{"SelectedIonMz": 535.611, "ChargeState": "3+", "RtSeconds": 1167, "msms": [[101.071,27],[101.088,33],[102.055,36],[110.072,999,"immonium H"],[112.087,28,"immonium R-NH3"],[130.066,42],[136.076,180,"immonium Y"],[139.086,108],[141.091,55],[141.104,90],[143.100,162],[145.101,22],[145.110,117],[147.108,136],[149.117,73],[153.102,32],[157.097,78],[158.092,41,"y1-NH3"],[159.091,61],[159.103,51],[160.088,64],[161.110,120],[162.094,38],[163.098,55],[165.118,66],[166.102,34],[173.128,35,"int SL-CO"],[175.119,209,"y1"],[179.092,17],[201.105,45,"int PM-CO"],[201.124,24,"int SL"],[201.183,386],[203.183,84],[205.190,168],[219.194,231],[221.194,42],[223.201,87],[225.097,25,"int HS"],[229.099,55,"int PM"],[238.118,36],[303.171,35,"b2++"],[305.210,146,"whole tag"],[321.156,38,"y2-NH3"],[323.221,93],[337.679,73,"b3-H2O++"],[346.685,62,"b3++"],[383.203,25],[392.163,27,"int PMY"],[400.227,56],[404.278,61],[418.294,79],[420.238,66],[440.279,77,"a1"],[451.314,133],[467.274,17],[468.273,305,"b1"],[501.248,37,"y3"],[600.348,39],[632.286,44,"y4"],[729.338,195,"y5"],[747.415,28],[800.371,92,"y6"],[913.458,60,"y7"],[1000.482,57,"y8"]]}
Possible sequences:
1) [+304.2054]-YHSLAPMYYR | secure, 99%
Modified residues: an iTRAQ 8-plex tag on the N-terminus; Chemical formula: C68[13C]7H109N18[15N]O18S; Matched intensity: 48%; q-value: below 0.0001; Residues the ladder does not order: none

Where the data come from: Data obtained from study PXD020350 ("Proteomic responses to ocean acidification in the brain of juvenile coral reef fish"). Origin (species): Acanthochromis polyacanthus. Protease used: trypsin. Instrument used: Q Exactive HF.